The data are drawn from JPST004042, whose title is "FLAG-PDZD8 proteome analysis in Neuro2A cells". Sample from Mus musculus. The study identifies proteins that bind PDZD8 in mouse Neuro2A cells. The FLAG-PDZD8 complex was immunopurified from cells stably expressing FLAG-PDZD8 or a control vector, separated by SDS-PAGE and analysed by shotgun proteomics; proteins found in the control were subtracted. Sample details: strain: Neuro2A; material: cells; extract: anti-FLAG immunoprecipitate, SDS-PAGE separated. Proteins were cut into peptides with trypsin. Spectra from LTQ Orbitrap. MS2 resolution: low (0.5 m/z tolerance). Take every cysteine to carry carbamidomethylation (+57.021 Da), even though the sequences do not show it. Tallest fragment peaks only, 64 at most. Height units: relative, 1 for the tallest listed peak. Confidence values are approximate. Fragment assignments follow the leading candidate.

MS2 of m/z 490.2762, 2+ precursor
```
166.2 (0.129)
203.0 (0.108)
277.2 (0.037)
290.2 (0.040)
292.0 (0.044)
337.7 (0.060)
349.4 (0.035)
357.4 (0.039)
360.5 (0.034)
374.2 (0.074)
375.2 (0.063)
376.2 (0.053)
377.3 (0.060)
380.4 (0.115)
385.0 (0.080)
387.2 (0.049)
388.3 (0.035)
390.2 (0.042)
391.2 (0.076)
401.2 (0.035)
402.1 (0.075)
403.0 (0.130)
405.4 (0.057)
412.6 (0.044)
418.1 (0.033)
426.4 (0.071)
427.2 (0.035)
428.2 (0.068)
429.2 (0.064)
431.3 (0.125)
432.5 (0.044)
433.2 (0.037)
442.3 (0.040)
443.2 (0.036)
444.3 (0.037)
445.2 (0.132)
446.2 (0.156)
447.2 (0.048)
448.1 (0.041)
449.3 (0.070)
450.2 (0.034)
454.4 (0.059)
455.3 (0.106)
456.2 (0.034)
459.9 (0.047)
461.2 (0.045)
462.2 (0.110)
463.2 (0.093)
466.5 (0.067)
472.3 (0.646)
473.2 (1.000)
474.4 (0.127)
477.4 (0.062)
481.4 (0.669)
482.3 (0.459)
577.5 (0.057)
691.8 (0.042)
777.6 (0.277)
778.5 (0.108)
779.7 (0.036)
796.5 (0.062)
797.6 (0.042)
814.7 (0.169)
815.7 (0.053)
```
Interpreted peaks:
  166.2 y1 +F
  449.3 y4 +LGL
  577.5 y5 +K
  777.6 y7 +SL
  203.0 b2 +SD
  290.2 b3 +S
  403.0 b4 +L
  814.7 b8
  380.4 y7-18(2+)
  796.5 b8-18
  481.4 parent-18(2+)
  778.5 y7 isotope
  815.7 b8 isotope
Peptide candidates: {"SDSLKLGLF": "98%"}
Mods: none | Formula: C45H74N10O14 | Precursor mass error: -0.8 ppm | Cleavages seen: 5 of 8 | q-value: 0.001 | Protein: Protein CMSS1 (Cmss1, Q9CZT6) | Position in protein: 268-276 | Organism: Mus musculus | Residues the ladder does not order: S1-D2, L6-L8